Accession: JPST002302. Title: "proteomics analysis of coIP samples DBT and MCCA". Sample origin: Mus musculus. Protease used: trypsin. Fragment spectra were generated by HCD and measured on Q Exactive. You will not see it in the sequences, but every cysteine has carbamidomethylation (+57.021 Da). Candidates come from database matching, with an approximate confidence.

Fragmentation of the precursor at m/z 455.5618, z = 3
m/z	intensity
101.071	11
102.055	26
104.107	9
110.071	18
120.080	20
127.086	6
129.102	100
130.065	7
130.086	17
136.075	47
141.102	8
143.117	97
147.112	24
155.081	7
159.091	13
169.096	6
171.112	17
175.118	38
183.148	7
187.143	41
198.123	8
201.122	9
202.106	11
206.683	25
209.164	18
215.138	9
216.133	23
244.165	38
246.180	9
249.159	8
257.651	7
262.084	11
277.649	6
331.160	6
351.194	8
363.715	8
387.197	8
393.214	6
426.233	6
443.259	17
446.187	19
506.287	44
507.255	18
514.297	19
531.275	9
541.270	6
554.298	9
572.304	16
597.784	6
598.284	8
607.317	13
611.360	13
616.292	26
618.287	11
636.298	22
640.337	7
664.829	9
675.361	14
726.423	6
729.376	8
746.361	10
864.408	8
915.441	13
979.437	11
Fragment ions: [(147.11, "y1"), (246.18, "y2"), (393.21, "y3"), (507.26, "y4"), (636.30, "y5"), (864.41, "y7"), (979.44, "y8"), (597.78, "y10^2"), (171.11, "b2"), (616.29, "b6"), (729.38, "b7"), (129.10, "y1-18"), (130.09, "y1-17"), (443.26, "y4-64"), (572.30, "y5-64"), (618.29, "y5-18"), (915.44, "y8-64"), (598.28, "b6-18"), (143.12, "a2"), (331.16, "int SKD"), (446.19, "int SKDD"), (102.06, "imm. E")]
Rank 1: GLSKDDIENM(ox)VK [almost certain]
Modifications: oxidation on M10; Cleavages seen: 9 of 11; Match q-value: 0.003; Protein's organism: Mus musculus; Specificity: one end was not made by the enzyme; Order taken from the database: G1-L2, S3-K4